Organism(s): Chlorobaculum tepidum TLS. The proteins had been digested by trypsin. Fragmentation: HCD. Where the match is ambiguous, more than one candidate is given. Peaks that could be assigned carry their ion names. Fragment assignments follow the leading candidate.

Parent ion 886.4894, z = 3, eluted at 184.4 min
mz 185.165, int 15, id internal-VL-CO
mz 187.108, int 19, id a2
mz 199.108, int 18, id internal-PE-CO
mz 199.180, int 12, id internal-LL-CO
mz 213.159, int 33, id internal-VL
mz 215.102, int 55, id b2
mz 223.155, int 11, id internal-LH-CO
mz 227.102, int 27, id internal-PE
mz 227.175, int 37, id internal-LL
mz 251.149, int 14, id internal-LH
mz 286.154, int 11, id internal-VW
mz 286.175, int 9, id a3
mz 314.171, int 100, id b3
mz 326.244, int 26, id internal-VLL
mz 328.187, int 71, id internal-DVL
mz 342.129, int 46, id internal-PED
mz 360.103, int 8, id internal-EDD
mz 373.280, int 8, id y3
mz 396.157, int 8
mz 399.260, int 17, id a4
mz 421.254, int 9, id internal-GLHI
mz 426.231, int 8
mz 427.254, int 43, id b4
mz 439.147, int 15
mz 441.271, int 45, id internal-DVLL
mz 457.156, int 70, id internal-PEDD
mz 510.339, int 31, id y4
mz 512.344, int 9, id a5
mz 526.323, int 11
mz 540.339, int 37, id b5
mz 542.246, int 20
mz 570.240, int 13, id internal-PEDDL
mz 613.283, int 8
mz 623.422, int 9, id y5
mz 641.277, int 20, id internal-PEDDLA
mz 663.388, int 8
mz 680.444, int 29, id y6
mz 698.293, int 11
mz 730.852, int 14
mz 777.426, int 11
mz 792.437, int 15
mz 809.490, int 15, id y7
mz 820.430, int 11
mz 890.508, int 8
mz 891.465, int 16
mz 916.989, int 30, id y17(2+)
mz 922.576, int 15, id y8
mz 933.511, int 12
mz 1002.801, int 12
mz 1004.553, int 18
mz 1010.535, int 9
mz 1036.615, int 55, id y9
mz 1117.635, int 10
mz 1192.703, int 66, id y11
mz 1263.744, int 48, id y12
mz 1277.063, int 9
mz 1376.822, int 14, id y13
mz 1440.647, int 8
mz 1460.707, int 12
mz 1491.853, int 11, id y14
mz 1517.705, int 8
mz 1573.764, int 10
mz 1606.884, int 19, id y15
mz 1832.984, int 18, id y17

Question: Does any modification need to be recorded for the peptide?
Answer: None.

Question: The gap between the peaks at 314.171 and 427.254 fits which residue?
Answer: Difference 113.083, in line with leucine or isoleucine (L/I) (residue mass 113.084).

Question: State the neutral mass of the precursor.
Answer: First m/z − 1.00728, then × 3: 2656.446 Da.

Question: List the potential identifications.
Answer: VDVLLVWPEDDLAGVNLEGLHILK - confident, 99%

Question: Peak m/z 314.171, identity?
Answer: The identity of the m/z 314.171 peak is b3: the first 3 residues (VDV), charge 1+.

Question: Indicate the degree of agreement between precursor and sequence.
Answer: The theoretical value, m/z 886.4898, yields a relative error of -0.5 ppm.

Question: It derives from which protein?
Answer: Bifunctional NAD(P)H-hydrate repair enzyme (nnrE, Q8KD16), residues 82 to 105.